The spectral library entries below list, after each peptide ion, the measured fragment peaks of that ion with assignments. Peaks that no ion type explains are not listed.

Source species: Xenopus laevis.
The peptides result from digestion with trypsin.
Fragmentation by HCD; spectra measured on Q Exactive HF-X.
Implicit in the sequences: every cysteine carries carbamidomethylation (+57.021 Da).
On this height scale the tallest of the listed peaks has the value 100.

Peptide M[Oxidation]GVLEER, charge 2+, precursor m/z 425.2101
mass=102.06;height=3 "E immonium"
mass=112.09;height=3 "R-NH3 immonium"
mass=141.07;height=6 "b2-CH4SO"
mass=158.09;height=4 "y1-NH3"
mass=175.12;height=26 "y1"
mass=177.07;height=10 "a2"
mass=205.06;height=25 "b2"
mass=215.14;height=2 "LE-CO internal"
mass=240.13;height=17 "b3-CH4SO"
mass=243.13;height=4 "LE internal"
mass=273.65;height=4 "y4 2+"
mass=276.14;height=7 "a3"
mass=286.12;height=2 "b3-H2O"
mass=286.15;height=2 "y2-H2O"
mass=287.13;height=7 "y2-NH3"
mass=304.13;height=28 "b3"
mass=304.16;height=40 "y2"
mass=353.22;height=2 "b4-CH4SO"
mass=393.21;height=43 "parent-CH4SO 2+"
mass=415.19;height=5 "y3-H2O"
mass=416.70;height=6 "parent-NH3 2+"
mass=433.20;height=36 "y3"
mass=482.26;height=2 "b5-CH4SO"
mass=528.28;height=2 "y4-H2O"
mass=529.26;height=3 "y4-NH3"
mass=546.29;height=100 "y4"
mass=645.36;height=20 "y5"
mass=702.38;height=36 "y6"
Assignment confidence: 99%

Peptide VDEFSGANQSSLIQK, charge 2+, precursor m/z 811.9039
mass=102.06;height=28 "E immonium"
mass=120.08;height=31 "F immonium"
mass=129.07;height=12 "GA internal"
mass=129.10;height=28 "y1-H2O"
mass=147.11;height=32 "y1"
mass=187.11;height=26 "a2"
mass=215.10;height=100 "b2"
mass=245.08;height=34 "DE internal"
mass=257.16;height=16 "y2-H2O"
mass=258.14;height=31 "y2-NH3"
mass=275.17;height=40 "y2"
mass=344.14;height=92 "b3"
mass=388.25;height=18 "y3"
mass=392.14;height=20 "DEF internal"
mass=675.40;height=53 "y6"
mass=917.50;height=34 "y8"
mass=988.54;height=21 "y9"
mass=1045.57;height=65 "y10"
mass=1132.59;height=89 "y11"
mass=1279.66;height=33 "y12"
Assignment confidence: 99%

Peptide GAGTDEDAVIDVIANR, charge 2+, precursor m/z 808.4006
mass=101.07;height=21 "a2"
mass=102.06;height=14 "E immonium"
mass=175.12;height=24 "y1"
mass=186.09;height=15 "b3"
mass=360.20;height=21 "y3"
mass=384.15;height=24 "b5-H2O"
mass=473.28;height=28 "y4"
mass=572.35;height=28 "y5"
mass=687.38;height=52 "y6"
mass=800.46;height=100 "y7"
mass=899.53;height=50 "y8"
mass=970.57;height=47 "y9"
mass=1085.59;height=55 "y10"
mass=1214.64;height=24 "y11"
mass=1329.66;height=32 "y12"
Assignment confidence: 99%

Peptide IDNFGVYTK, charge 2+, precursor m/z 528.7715
mass=120.08;height=16 "F immonium"
mass=129.10;height=27 "y1-H2O"
mass=130.09;height=12 "y1-NH3"
mass=136.08;height=22 "Y immonium"
mass=147.11;height=34 "y1"
mass=201.12;height=63 "a2"
mass=205.10;height=4 "FG internal"
mass=229.12;height=62 "b2"
mass=230.08;height=18 "DN internal"
mass=230.15;height=11 "y2-H2O"
mass=234.12;height=17 "NF-CO internal"
mass=237.12;height=6 "YT-CO internal"
mass=248.16;height=52 "y2"
mass=262.12;height=19 "NF internal"
mass=263.14;height=3 "VY internal"
mass=265.12;height=12 "YT internal"
mass=304.16;height=8 "FGV internal"
mass=319.14;height=22 "NFG internal"
mass=320.16;height=8 "GVY internal"
mass=343.16;height=21 "b3"
mass=377.14;height=8 "DNF internal"
mass=393.21;height=10 "y3-H2O"
mass=411.22;height=87 "y3"
mass=418.21;height=15 "NFGV internal"
mass=421.21;height=6 "GVYT internal"
mass=434.17;height=24 "DNFG internal"
mass=510.29;height=16 "y4"
mass=549.31;height=4 "y5-H2O"
mass=567.31;height=71 "y5"
mass=696.36;height=4 "y6-H2O"
mass=714.38;height=39 "y6"
mass=811.39;height=12 "y7-NH3"
mass=828.42;height=60 "y7"
mass=925.44;height=9 "y8-H2O"
mass=926.42;height=23 "y8-NH3"
mass=943.45;height=100 "y8"
Assignment confidence: 99%

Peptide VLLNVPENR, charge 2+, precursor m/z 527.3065
mass=102.06;height=16 "E immonium"
mass=175.12;height=29 "y1"
mass=185.16;height=76 "a2"
mass=213.16;height=63 "b2"
mass=289.16;height=17 "y2"
mass=327.20;height=6 "LNV internal"
mass=440.28;height=8 "b4"
mass=498.23;height=14 "y4-NH3"
mass=515.26;height=100 "y4"
mass=539.35;height=19 "b5"
mass=614.33;height=24 "y5"
mass=728.37;height=71 "y6"
mass=841.45;height=79 "y7"
Assignment confidence: 99%